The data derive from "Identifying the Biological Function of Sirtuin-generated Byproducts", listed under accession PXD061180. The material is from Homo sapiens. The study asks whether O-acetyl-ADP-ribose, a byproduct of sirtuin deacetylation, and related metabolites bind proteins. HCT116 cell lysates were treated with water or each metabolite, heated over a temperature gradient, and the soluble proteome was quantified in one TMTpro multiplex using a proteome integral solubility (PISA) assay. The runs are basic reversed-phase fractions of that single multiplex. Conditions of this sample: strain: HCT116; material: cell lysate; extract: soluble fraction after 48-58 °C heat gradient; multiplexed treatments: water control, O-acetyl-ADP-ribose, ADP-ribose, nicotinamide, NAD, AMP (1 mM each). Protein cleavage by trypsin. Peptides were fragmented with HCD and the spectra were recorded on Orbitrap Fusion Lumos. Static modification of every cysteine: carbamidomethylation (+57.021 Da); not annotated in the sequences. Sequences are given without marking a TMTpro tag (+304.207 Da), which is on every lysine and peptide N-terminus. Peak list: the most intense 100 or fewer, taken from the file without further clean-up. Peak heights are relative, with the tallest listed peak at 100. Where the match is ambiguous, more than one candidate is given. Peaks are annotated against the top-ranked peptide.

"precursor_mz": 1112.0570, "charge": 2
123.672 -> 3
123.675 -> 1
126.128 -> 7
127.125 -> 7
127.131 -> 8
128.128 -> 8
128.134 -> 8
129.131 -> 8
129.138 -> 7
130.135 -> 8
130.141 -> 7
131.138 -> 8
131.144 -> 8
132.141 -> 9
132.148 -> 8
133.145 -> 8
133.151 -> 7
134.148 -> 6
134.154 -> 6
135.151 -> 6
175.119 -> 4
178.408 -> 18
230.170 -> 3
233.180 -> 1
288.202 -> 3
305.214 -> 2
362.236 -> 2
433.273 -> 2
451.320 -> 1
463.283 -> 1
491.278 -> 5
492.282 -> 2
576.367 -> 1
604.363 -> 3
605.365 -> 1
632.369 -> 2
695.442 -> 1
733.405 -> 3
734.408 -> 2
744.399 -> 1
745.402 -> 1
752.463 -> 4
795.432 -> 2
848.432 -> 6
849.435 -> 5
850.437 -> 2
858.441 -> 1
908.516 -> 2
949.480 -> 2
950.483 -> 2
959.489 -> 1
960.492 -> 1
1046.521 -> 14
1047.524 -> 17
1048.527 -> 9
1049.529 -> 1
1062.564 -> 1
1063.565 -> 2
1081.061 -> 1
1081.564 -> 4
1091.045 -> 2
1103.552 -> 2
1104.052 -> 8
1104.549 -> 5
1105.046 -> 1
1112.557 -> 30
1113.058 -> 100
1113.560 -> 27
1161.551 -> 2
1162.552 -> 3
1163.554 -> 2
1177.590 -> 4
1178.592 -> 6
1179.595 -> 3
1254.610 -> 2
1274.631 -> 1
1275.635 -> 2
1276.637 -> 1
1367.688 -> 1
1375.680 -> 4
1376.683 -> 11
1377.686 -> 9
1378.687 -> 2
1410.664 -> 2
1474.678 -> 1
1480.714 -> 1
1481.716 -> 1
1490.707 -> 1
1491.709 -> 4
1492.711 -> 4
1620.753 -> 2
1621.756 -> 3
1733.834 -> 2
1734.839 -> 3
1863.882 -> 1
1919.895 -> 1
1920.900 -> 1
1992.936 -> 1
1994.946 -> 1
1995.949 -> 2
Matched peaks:
126.128  tag reporter
127.125  tag reporter
127.131  tag reporter
128.128  tag reporter
128.134  tag reporter
129.131  tag reporter
129.138  tag reporter
130.135  tag reporter
130.141  tag reporter
131.138  tag reporter
131.144  tag reporter
132.141  tag reporter
132.148  tag reporter
133.145  tag reporter
133.151  tag reporter
134.148  tag reporter
134.154  tag reporter
135.151  tag reporter
175.119  y1
288.202  y2
305.214  cleaved tag
362.236  b1
463.283  a2
491.278  b2
492.282  b2 13C
576.367  a3
604.363  b3
605.365  b3 13C
733.405  b4
734.408  b4 13C
744.399  y6
848.432  b5
849.435  b5 13C
850.437  b5 13C2
858.441  y7
949.480  b6
950.483  b6 13C
959.489  y8
1046.521  y9
1047.524  y9 13C
1048.527  y9 13C2
1049.529  y9 13C3
1062.564  b7
1103.552  precursor-NH3^2
1161.551  y10
1177.590  b8
1274.631  y11
1375.680  y12
1490.707  y13
Candidates:
  GELEDTLDSTNAQQELR (99%)
Molecular formula: C85[13C]7H152N24[15N]2O37; Calculated monoisotopic mass: 2222.0987 Da; Cleavages seen: 13 of 16; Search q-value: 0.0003; Organism: Homo sapiens; Stretches of unproven order: A12-E15